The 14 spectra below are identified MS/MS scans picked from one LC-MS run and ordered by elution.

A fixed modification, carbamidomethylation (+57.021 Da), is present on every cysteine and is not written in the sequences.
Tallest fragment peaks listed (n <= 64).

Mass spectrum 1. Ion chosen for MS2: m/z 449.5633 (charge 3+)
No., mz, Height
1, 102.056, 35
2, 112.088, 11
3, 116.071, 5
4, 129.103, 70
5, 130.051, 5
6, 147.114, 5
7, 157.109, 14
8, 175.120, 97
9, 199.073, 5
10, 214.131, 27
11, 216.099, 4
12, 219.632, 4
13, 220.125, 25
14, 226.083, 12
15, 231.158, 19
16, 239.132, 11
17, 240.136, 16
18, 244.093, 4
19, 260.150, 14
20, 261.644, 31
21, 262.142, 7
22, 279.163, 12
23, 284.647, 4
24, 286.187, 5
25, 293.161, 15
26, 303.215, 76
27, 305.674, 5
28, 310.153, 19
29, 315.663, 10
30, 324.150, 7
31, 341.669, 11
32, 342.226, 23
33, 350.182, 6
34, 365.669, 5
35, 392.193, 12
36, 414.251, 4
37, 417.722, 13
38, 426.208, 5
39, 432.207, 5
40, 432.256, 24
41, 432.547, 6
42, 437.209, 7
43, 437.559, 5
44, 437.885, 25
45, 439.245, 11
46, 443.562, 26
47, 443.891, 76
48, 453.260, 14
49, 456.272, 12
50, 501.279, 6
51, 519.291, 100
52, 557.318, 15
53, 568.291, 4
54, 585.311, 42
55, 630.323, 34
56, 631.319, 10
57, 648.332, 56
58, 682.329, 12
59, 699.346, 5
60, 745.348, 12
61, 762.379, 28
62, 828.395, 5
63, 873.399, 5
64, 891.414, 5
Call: RGKNENESEKR, very likely
Molecular formula: C52H91N21O21
Monoisotopic mass: 1345.6698 Da
Precursor neutral mass: 1345.668 Da
Fragment matches:
ion	m/z
y4	519.29
y1	175.12
y2	303.22
parent-NH3+++	443.89
y5	648.33
b5	585.31
E immonium	102.06
y5-H2O	630.32
y6	762.38
b2	214.13
parent-H2O+++	443.56
b4-NH3++	220.13
y3	432.26
b3	342.23
b5++	293.16
a5	557.32
y4++	260.15
y1-H2O	157.11
int(NE-H2O)	226.08
b6-NH3	682.33
b4	456.27
y6-NH3	745.35
b6-NH3++	341.67
b4-NH3	439.25
R-NH3 immonium	112.09
y5-H2O++	315.66
y7-H2O++	437.21
b6++	350.18
y4-H2O	501.28
y7	891.41
y2-NH3	286.19
b7	828.40
y3-H2O	414.25
b5-NH3	568.29
int(NE-CO)	216.10
int(NE)	244.09
b5-NH3++	284.65
b4-H2O++	219.63

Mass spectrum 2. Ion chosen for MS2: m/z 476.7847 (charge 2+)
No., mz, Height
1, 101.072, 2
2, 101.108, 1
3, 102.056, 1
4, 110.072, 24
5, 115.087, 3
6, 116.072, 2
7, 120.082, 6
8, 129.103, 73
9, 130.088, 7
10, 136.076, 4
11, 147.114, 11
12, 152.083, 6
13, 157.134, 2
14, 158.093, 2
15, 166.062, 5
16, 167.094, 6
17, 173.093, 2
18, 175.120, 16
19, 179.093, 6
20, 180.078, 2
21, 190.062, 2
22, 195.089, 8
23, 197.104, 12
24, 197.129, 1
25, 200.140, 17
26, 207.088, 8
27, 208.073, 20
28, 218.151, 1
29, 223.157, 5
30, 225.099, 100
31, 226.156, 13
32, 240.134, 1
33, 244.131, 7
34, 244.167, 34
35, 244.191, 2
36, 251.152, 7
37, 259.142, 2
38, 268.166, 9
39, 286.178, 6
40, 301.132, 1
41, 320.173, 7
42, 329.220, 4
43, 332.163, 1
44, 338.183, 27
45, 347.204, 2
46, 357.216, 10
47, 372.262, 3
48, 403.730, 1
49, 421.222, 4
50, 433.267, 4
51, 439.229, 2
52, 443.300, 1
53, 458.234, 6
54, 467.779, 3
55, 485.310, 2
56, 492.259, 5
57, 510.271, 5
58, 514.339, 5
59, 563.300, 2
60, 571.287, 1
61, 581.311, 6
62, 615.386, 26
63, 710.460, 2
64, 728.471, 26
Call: SHLTAAKPK, near certain
Molecular formula: C42H73N13O12
Monoisotopic mass: 951.5502 Da
Precursor neutral mass: 951.555 Da
Fragment matches:
ion	m/z
b2	225.10
y1-H2O	129.10
y2	244.17
b3	338.18
y6	615.39
y7	728.47
H immonium	110.07
int(AK)	200.14
y2-H2O	226.16
a2	197.10
y1	147.11
int(LTAA)	357.22
int(LTA-H2O)	268.17
b2-H2O	207.09
int(HL)	251.15
b3-H2O	320.17
y1-NH3	130.09
int(TAA)	244.13
b6	581.31
int(LTA)	286.18
y5	514.34
b5	510.27
int(HL-CO)	223.16
b5-H2O	492.26
y8++	433.27
b4-H2O	421.22
parent-H2O++	467.78
y3	372.26
int(TA)	173.09
b6-H2O	563.30
b4	439.23
y7-H2O	710.46
K immonium	101.11
y4	443.30
b8++	403.73

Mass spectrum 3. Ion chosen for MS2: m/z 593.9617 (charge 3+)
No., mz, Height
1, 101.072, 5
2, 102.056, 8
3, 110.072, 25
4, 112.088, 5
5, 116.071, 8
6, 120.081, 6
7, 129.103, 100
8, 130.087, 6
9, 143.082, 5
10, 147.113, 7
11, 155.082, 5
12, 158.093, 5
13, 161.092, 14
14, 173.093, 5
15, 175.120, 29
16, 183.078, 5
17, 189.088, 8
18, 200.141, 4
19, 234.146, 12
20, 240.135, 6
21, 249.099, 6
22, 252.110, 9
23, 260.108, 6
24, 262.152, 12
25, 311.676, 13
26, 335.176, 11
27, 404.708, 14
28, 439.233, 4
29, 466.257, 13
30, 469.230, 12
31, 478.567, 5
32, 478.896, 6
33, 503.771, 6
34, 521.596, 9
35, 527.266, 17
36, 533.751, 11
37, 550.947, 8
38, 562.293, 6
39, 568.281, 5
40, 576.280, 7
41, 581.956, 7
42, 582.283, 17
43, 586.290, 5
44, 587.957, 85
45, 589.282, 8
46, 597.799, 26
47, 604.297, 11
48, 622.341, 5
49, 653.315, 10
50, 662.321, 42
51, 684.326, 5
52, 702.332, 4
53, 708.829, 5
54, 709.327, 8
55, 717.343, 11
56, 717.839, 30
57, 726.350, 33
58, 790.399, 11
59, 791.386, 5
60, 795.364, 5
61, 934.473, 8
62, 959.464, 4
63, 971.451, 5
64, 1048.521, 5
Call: EAKQEKEEADRYQR, near certain
Molecular formula: C73H118N24O28
Monoisotopic mass: 1778.8547 Da
Precursor neutral mass: 1778.863 Da
Fragment matches:
ion	m/z
parent-H2O+++	587.96
y10++	662.32
y11++	726.35
y11-NH3++	717.84
y1	175.12
y9++	597.80
y12+++	527.27
y6++	404.71
y4++	311.68
y7++	469.23
y8++	533.75
y12++	790.40
y11-H2O++	717.34
y10-H2O++	653.32
y13+++	550.95
a1	102.06
y9-NH3++	589.28
R-NH3 immonium	112.09
y1-NH3	158.09
y6-NH3	791.39
b5-H2O	568.28
a2	173.09
b2-H2O	183.08
y4	622.34
Q immonium	101.07
b5	586.29
int(AK)	200.14
b4-H2O	439.23

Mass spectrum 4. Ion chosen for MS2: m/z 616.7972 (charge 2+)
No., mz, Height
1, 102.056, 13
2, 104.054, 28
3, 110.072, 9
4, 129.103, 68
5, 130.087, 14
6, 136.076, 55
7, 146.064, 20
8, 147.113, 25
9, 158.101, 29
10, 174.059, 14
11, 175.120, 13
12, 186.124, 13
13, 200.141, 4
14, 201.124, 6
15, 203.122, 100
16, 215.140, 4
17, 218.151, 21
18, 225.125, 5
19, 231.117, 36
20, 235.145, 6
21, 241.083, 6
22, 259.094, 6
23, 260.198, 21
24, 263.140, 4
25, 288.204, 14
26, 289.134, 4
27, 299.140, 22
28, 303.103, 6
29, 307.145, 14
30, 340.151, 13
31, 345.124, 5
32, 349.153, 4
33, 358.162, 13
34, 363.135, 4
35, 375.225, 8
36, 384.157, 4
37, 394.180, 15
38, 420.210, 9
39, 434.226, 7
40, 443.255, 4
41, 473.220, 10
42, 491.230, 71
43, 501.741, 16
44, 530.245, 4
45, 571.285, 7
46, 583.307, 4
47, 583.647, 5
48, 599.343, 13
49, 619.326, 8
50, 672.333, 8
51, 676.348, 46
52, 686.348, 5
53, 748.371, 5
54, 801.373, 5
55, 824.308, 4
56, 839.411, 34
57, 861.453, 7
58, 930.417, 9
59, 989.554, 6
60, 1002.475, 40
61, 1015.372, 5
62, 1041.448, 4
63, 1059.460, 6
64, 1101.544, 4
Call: MVYYGKPSCK, near certain
Molecular formula: C55H85N13O15S2
Monoisotopic mass: 1231.5730 Da
Precursor neutral mass: 1231.580 Da
Fragment matches:
ion	m/z
a2	203.12
y4	491.23
y1-H2O	129.10
Y immonium	136.08
y6	676.35
y8	1002.48
b2	231.12
b7	839.41
M immonium	104.05
y1	147.11
y8++	501.74
b3	394.18
y1-NH3	130.09
y2	307.15
int(GK)	186.12
y4-H2O	473.22
b7++	420.21
y5	619.33
int(VY-CO)	235.15
int(PSC)	345.12
y2-H2O	289.13
y9	1101.54
int(YYG)	384.16
int(VY)	263.14

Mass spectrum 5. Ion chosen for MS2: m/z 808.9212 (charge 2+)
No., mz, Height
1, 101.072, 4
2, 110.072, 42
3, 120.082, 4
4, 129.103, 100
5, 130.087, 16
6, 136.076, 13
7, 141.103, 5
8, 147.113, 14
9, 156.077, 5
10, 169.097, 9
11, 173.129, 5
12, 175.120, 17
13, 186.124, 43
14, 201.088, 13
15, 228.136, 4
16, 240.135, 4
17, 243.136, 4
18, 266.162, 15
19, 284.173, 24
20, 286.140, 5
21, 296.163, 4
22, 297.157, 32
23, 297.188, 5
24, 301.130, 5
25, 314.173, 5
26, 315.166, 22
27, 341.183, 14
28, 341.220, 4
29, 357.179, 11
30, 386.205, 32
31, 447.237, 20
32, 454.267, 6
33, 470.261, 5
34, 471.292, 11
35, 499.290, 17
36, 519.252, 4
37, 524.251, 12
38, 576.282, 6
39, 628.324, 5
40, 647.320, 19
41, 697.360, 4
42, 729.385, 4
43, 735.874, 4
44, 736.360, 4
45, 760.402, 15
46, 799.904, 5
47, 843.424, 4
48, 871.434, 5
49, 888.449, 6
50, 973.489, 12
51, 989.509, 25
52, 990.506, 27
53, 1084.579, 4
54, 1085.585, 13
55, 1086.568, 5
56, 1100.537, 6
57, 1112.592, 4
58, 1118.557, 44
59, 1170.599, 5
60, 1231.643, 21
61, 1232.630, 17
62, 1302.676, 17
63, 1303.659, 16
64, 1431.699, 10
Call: GKEAIETQLAEYHK, near certain
Molecular formula: C71H113N19O24
Monoisotopic mass: 1615.8206 Da
Precursor neutral mass: 1615.828 Da
Fragment matches:
ion	m/z
y1-H2O	129.10
y9	1118.56
b2	186.12
H immonium	110.07
b4	386.21
b3-H2O	297.16
y8 iso1	990.51
y8	989.51
y2	284.17
b3	315.17
y10	1231.64
y3	447.24
y5	647.32
b5	499.29
y11	1302.68
y1-NH3	130.09
y6	760.40
y2-H2O	266.16
y1	147.11
Y immonium	136.08
int(EA)	201.09
a5	471.29
y12	1431.70
b2-NH3	169.10
y7	888.45
y4	576.28
y9-H2O	1100.54
b11	1170.60
b6	628.32
y7-NH3	871.43
int(EAI)	314.17
int(YH)	301.13
parent-H2O++	799.90
b13++	735.87
Q immonium	101.07
int(EAI-H2O)	296.16
int(IE)	243.14
b7	729.39

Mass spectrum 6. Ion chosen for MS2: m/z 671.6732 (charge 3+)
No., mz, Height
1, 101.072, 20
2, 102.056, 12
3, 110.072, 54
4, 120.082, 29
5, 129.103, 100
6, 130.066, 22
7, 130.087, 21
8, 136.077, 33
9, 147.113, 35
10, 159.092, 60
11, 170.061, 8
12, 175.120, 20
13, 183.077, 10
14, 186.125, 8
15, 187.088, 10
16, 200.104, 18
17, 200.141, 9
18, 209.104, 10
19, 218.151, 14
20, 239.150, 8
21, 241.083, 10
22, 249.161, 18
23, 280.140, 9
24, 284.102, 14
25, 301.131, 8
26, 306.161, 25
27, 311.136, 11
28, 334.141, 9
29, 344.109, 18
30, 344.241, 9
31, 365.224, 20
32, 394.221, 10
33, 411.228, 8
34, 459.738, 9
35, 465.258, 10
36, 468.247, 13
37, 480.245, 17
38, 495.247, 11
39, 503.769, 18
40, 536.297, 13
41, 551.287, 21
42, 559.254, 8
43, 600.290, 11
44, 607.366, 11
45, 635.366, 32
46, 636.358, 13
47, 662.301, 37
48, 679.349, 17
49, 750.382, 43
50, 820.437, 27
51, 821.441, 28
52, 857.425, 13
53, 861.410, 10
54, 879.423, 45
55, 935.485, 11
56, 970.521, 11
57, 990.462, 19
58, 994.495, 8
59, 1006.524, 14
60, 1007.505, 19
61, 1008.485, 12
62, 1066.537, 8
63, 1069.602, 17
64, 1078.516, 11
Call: GKAHAAVWNAQEAQADFAK, near certain
Molecular formula: C89H133N27O27
Monoisotopic mass: 2011.9864 Da
Precursor neutral mass: 2011.998 Da
Fragment matches:
ion	m/z
y1-H2O	129.10
W immonium	159.09
H immonium	110.07
y8	879.42
y7	750.38
y1	147.11
b7	635.37
F immonium	120.08
b8	821.44
y5	551.29
y1-NH3	130.09
y3	365.22
Q immonium	101.07
y9-NH3	990.46
int(AQ)	200.10
b10++	503.77
y4	480.25
y6	679.35
y2	218.15
b10	1006.52
b9++	468.25
b6	536.30
E immonium	102.06
b10-NH3++	495.25
y10	1078.52
b9	935.49
b5	465.26
int(AH)	209.10
b4	394.22
y8-H2O	861.41
y2-H2O	200.14
b9-NH3++	459.74
int(ADF)	334.14
int(AHA)	280.14
b8++	411.23
int(WN)	301.13
b2	186.13
b3-H2O	239.15

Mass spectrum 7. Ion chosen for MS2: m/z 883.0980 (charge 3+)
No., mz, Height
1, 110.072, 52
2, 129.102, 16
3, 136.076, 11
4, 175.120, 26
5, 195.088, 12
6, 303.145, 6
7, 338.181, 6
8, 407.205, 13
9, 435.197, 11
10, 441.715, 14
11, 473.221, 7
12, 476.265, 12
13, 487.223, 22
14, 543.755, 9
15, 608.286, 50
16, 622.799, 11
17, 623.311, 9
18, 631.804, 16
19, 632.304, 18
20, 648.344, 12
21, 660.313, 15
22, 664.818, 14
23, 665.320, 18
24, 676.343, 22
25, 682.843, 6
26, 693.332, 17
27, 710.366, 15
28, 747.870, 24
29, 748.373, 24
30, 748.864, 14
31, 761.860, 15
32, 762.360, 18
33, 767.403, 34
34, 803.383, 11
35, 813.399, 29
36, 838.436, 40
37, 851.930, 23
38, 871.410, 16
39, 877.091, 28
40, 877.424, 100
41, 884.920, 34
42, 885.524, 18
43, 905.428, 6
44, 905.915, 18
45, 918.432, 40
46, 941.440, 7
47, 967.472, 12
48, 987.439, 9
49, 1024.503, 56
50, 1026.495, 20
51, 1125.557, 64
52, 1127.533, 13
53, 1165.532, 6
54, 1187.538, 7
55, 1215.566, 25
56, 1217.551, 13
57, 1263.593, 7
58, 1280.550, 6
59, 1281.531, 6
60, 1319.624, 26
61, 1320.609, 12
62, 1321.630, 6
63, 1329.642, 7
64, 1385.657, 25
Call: YRDAGLHCLELGHTGEAGPHAMVR, near certain
Molecular formula: C112H175N37O34S2
Monoisotopic mass: 2646.2544 Da
Precursor neutral mass: 2646.272 Da
Fragment matches:
ion	m/z
parent-NH3+++	877.42
y11	1125.56
y10	1024.50
H immonium	110.07
b10++	608.29
y8	838.44
y7	767.40
b7	813.40
parent-H2O+++	877.09
y13	1319.62
y1	175.12
b12	1385.66
b10	1215.57
b6	676.34
b8++	487.22
b13++ iso1	762.36
b11++ iso1	665.32
y12++ iso1	632.30
b12++	693.33
y12++	631.80
b13++	761.86
y6	710.37
y13++	660.31
b11++	664.82
b7++	407.21
y4	476.27
int(GH)	195.09
a6	648.34
y9	967.47
y12-H2O++	622.80
b14-H2O++	803.38
b3	435.20
Y immonium	136.08
b9++	543.76
b22++	1187.54
b16++	905.43
b2-NH3	303.15

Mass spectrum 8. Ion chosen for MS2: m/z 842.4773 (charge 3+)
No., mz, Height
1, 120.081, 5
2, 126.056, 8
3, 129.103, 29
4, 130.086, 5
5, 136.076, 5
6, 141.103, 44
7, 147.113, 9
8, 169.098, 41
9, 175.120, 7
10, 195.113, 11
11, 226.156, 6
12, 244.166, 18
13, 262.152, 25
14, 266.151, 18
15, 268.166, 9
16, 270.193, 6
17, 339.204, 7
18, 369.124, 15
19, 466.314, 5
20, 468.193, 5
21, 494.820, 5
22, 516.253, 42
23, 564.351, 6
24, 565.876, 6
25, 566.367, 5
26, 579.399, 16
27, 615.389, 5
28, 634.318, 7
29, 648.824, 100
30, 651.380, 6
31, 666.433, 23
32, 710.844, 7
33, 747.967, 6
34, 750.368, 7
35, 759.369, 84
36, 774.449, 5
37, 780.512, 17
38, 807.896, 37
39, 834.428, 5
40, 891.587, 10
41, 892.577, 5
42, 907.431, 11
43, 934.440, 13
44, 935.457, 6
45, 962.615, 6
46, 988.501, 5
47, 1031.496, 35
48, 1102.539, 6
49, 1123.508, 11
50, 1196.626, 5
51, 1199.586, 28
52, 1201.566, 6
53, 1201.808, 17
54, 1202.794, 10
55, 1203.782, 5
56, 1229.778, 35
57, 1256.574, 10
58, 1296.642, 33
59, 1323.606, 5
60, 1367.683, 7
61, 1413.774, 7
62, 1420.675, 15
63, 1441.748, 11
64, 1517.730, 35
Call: RIPVLSPKPAVAPPAPPSSSQLCR, near certain
Molecular formula: C112H189N33O31S
Monoisotopic mass: 2524.3948 Da
Precursor neutral mass: 2524.410 Da
Fragment matches:
ion	m/z
y12++	648.82
y9++	516.25
y9	1031.50
b12	1229.78
y12	1296.64
y11	1199.59
b6	666.43
int(APP)	266.15
b5	579.40
y8	934.44
b8	891.59
int(PAV)	268.17
y6	750.37
int(PAVA)	339.20
y13	1367.68
y1	175.12
b15++	747.97
b2	270.19
y10	1102.54
int(PKPAVA)	564.35
b4	466.31
b12++	615.39
b9++	494.82

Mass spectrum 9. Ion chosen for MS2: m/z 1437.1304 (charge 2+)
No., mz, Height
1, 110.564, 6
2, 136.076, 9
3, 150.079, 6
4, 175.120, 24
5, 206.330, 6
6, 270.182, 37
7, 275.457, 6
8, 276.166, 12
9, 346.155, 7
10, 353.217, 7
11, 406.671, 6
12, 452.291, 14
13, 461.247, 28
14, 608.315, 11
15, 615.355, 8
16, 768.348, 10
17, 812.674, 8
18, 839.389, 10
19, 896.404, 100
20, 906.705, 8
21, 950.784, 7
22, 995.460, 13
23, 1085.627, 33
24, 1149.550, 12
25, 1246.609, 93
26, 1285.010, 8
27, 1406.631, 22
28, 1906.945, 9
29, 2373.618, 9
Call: GLVYMSICGENENCPPGVGACFGQTR, very likely
Molecular formula: C119H185N35O40S4
Monoisotopic mass: 2872.2401 Da
Precursor neutral mass: 2872.246 Da
Fragment matches:
ion	m/z
y8	896.40
y12	1246.61
b3	270.18
y4	461.25
y1	175.12
y13	1406.63
y11	1149.55
y2	276.17
y5	608.32
y7	839.39
y6	768.35
Y immonium	136.08

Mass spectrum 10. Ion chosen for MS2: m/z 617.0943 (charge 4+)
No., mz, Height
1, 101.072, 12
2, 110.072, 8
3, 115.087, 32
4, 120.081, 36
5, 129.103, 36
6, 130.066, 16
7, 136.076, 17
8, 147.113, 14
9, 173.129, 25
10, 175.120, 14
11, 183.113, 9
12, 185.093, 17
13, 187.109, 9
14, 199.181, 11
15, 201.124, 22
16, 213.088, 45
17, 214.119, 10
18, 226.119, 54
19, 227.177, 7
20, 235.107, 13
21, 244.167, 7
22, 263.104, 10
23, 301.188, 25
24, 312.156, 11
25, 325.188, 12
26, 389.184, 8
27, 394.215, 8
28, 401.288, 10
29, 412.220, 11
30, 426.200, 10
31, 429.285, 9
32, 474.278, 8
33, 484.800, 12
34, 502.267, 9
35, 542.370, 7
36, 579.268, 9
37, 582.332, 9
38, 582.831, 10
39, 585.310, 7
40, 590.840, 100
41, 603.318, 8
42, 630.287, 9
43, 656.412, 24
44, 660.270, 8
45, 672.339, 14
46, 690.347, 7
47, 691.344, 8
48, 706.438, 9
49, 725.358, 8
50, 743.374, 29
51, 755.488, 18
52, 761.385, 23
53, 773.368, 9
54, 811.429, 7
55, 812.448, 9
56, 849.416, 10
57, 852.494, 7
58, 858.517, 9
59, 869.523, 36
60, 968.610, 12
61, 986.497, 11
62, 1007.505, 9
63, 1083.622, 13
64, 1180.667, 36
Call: TPSFGISAPQVSIPDVNVNLKGPK, near certain
Molecular formula: C111H181N29O34
Monoisotopic mass: 2464.3326 Da
Precursor neutral mass: 2464.348 Da
Fragment matches:
ion	m/z
y11++	590.84
int(PQ)	226.12
int(PD)	213.09
y8	869.52
F immonium	120.08
y11	1180.67
y1-H2O	129.10
b8-H2O	743.37
int(IS-CO)	173.13
y3	301.19
y6	656.41
b8	761.39
int(IS)	201.12
y7	755.49
int(PS)	185.09
y1	147.11
b7-H2O	672.34
y10	1083.62
int(SF)	235.11
Q immonium	101.07
y9++	484.80
int(PQV)	325.19
int(PDV)	312.16
b10	986.50
int(PQVS)	412.22
int(PDVN)	426.20
int(VN)	214.12
y11-NH3++ iso1	582.83
int(PSFGI)	502.27
y4	429.29
y11-NH3++	582.33
int(IS-H2O)	183.11
int(VS)	187.11
int(PSFG)	389.18
b6	603.32
y5	542.37
b6-H2O	585.31
y8-NH3	852.49
b7	690.35
y2	244.17

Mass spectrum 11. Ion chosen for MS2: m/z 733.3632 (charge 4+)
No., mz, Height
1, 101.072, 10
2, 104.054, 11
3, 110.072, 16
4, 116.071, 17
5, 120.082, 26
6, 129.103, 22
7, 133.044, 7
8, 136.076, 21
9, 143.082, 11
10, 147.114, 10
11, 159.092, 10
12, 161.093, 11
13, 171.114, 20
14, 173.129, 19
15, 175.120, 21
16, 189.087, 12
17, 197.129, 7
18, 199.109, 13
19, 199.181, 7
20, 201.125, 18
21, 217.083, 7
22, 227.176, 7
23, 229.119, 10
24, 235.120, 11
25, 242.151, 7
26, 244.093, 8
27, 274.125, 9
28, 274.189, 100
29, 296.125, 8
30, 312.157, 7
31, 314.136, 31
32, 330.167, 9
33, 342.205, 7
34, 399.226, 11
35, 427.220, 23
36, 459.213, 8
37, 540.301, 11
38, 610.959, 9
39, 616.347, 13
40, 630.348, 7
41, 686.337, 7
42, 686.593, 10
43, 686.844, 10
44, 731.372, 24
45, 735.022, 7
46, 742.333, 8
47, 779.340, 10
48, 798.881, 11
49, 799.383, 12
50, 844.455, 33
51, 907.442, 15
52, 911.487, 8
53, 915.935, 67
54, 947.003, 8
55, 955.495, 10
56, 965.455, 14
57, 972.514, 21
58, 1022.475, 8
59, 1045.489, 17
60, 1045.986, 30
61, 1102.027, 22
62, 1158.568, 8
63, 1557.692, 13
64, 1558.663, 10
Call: STPTDLILCVPHLYSCLEDRNGDVR, very likely
Molecular formula: C124H200N36O42S2
Monoisotopic mass: 2929.4062 Da
Precursor neutral mass: 2929.424 Da
Fragment matches:
ion	m/z
y2	274.19
y15++	915.94
int(PTD)	314.14
y17++ iso1	1045.99
int(PTDL)	427.22
y18++	1102.03
Y immonium	136.08
y1	175.12
y17++	1045.49
H immonium	110.07
b2	189.09
y13++ iso1	799.38
int(PTDLI)	540.30
a2	161.09
y13++	798.88
y23++++ iso1	686.59
y23++++ iso2	686.84
y15+++	610.96
int(TDL)	330.17
y12++	742.33
int(PTD-H2O)	296.13
y19++	1158.57
y18+++	735.02
C(cam) immonium	133.04
int(DLI)	342.21
int(TDL-H2O)	312.16
y23++++	686.34

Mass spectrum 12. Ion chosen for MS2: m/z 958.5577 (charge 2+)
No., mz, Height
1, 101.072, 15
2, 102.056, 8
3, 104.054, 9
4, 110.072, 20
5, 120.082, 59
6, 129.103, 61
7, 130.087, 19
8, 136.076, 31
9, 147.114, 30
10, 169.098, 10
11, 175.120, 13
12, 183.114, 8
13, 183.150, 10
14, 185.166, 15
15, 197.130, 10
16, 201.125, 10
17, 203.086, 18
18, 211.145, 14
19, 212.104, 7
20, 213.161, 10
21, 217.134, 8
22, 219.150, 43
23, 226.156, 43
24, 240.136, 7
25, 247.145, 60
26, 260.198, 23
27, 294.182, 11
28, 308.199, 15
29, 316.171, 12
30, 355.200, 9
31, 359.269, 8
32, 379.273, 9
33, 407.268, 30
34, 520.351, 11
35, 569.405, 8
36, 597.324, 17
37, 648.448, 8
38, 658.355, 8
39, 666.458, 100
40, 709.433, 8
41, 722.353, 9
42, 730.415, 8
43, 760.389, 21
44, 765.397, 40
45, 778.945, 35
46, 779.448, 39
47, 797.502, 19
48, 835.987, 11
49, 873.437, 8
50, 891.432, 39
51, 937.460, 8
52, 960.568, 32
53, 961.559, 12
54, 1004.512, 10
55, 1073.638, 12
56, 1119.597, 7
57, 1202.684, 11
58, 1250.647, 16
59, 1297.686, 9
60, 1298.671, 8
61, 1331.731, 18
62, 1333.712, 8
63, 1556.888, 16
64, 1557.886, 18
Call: VFLPKEELYMPPLVIK, near certain
Molecular formula: C94H150N18O22S
Monoisotopic mass: 1915.0893 Da
Precursor neutral mass: 1915.101 Da
Fragment matches:
ion	m/z
y6	666.46
y1-H2O	129.10
b2	247.15
F immonium	120.08
a2	219.15
int(PK)	226.16
y13++ iso1	779.45
y13++	778.95
y8	960.57
Y immonium	136.08
y1	147.11
int(PPLV)	407.27
y2	260.20
int(PKEELY)	760.39
y7	797.50
y1-NH3	130.09
y11	1331.73
y13 iso1	1557.89
int(PKEEL)	597.32
b10	1250.65
y13	1556.89
int(PPL)	308.20
int(LV-CO)	185.17
int(LP)	211.15
y9	1073.64
int(PPLVI)	520.35
y10	1202.68
int(LV)	213.16
int(LP-CO)	183.15
int(PKE)	355.20
M immonium	104.05
y5	569.41
y3	359.27
y12++	730.42
E immonium	102.06
b9	1119.60

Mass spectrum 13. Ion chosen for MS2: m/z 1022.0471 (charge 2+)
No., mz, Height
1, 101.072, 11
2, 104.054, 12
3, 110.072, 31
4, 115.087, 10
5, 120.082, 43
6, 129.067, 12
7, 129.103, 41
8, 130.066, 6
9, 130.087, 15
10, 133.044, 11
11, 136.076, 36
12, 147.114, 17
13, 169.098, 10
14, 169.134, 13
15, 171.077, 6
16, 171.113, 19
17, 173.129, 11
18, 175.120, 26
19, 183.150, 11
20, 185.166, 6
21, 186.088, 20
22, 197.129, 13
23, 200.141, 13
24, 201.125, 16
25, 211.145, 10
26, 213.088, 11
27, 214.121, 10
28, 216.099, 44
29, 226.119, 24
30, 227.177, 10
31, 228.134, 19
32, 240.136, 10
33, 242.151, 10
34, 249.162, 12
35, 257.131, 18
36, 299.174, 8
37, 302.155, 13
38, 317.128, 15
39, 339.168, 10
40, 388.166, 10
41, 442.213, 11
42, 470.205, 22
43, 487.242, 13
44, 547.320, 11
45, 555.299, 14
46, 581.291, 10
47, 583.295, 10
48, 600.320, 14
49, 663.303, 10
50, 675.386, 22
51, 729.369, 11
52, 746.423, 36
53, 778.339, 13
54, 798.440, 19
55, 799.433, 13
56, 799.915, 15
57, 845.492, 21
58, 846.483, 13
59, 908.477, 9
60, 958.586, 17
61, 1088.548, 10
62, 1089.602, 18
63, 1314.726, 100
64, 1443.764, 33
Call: VAMANIQ[+0.9840]PQMLVAGATSIAR, near certain
Molecular formula: C87H151N25O27S2
Monoisotopic mass: 2042.0653 Da
Precursor neutral mass: 2042.080 Da
Fragment matches:
ion	m/z
y13	1314.73
y8	746.42
y14	1443.76
y1	175.12
y7	675.39
b5-NH3	470.21
y9	845.49
int(VAG)	228.13
b2	171.11
y11	1089.60
y10	958.59
int(MAN)	317.13
b6	600.32
b3	302.16
b5	487.24
M immonium	104.05
Q immonium	101.07
y5	547.32
b7	729.37
b6-NH3	583.30
int(AMAN)	388.17
int(ANI)	299.17

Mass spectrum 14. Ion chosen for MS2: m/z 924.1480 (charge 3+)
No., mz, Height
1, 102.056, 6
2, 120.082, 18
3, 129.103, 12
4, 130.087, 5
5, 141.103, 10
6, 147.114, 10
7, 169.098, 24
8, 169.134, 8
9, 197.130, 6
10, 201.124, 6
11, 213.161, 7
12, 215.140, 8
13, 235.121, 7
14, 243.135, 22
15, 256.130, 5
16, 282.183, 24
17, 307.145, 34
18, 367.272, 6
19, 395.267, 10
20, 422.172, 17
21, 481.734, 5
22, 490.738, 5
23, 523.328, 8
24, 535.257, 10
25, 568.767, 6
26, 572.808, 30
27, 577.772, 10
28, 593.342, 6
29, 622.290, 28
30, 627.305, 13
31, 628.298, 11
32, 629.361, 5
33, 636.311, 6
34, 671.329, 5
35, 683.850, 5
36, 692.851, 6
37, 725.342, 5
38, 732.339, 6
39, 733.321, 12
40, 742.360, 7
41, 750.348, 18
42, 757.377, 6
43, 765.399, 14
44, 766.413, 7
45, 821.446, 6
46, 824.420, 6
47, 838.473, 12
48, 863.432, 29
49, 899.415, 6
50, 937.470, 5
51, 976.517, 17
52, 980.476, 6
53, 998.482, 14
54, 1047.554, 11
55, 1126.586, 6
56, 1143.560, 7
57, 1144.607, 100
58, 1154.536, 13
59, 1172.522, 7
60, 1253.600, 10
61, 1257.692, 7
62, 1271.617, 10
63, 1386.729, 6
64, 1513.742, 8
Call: SSPVPHYMVSSVLELPALLQSIDCK, near certain
Molecular formula: C123H200N30O38S2
Monoisotopic mass: 2769.4081 Da
Precursor neutral mass: 2769.422 Da
Fragment matches:
ion	m/z
y10	1144.61
y2	307.15
y10++	572.81
y7	863.43
y5	622.29
int(LPA)	282.18
int(PA)	169.10
int(LE)	243.14
y6	750.35
y8	976.52
y3	422.17
b9	998.48
b12-H2O++	627.31
b11-H2O	1154.54
y6-NH3	733.32
y1-H2O	129.10
y9	1047.55
int(PHYMV)	628.30
b11-H2O++	577.77
b12	1271.62
y4	535.26
y1	147.11
int(PA-CO)	141.10
int(LPAL)	395.27
b12-H2O	1253.60
int(PV-CO)	169.13
int(LE-CO)	215.14
int(PALLQ)	523.33
b14	1513.74
y11	1257.69
int(PH)	235.12
int(VL)	213.16
b8	899.42
int(PV)	197.13
b12++	636.31
y12	1386.73
E immonium	102.06
b14++	757.38
int(SI)	201.12
b9-H2O	980.48
y6-H2O	732.34
b13++	692.85
b9-H2O++	490.74
int(PVPHYM)	725.34
b13-H2O++	683.85
y1-NH3	130.09

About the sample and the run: The biological source of the sample is Homo sapiens. Conditions of this sample: material: cell line; strain: IOSE397. Digestion enzyme: trypsin. MS/MS fragmentation: HCD.